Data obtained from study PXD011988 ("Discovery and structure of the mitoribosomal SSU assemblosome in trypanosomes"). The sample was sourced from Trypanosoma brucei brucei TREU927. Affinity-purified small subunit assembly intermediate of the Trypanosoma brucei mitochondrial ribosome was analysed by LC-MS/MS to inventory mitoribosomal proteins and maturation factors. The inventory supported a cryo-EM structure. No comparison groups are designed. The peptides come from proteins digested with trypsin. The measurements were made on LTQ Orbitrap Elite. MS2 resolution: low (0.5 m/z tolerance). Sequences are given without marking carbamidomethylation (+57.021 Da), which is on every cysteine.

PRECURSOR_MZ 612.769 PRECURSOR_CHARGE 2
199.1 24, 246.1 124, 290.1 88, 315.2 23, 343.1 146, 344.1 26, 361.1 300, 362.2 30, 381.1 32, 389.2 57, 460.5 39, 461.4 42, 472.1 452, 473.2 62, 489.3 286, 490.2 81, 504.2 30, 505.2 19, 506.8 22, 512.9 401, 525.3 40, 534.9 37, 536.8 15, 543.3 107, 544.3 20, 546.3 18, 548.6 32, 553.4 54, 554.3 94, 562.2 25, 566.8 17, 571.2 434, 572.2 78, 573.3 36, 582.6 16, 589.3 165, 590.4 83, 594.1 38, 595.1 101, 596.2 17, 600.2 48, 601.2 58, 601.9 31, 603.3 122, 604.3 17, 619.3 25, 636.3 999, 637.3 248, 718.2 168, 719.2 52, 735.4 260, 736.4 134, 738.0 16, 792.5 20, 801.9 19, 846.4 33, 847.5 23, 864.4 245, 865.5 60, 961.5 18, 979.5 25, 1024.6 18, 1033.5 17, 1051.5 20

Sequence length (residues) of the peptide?
The peptide has 10 residues.

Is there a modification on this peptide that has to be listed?
No modifications to list.

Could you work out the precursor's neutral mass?
That works out to 1223.523 Da: (m/z − 1.00728) × 2.

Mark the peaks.
246.1	y2
489.3	y4
636.3	y5
735.4	y6
512.9	y8++
589.3	b5
979.5	b8
619.3	y5-NH3
343.1	b3-H2O
472.1	b4-H2O
571.2	b5-H2O
718.2	b6-H2O
361.1	b3 or y3
864.4	y7 or b7
473.2	b4-H2O M+1
572.2	b5-H2O M+1
590.4	b5 M+1
637.3	y5 M+1
719.2	b6-H2O M+1

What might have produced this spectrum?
{"EACEVFQDAR": "99%"}

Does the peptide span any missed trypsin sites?
It has none.

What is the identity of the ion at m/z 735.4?
mz=735.4; ion=y6; description=the last 6 residues (VFQDAR), charge 1+